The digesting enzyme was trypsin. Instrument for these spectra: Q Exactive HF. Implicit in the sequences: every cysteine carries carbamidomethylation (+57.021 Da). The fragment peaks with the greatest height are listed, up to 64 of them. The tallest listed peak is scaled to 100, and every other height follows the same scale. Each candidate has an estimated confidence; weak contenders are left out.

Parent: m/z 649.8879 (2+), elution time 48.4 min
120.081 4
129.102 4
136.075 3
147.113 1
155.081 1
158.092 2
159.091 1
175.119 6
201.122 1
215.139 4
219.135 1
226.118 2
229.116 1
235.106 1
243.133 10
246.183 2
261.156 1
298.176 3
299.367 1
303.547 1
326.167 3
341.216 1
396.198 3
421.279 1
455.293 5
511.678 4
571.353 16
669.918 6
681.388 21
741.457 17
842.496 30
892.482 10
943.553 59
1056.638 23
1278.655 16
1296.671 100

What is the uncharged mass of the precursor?
1297.761 Da, obtained as 2 × (m/z − 1.00728).

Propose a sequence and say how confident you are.
IEITTGIPTVVR
ID confidence: high, 99%
Other possibilities: none in contention

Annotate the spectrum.
158.092,y1-NH3
175.119,y1
201.122,internal TV
215.139,a2
243.133,b2
298.176,internal PTV
571.353,y5
741.457,y7
842.496,y8
943.553,y9
1056.638,y10

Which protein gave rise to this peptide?
Golgi apparatus protein 1 (CHLRE_12g512000v5, A0A2K3D2H8), residues 1027 to 1038.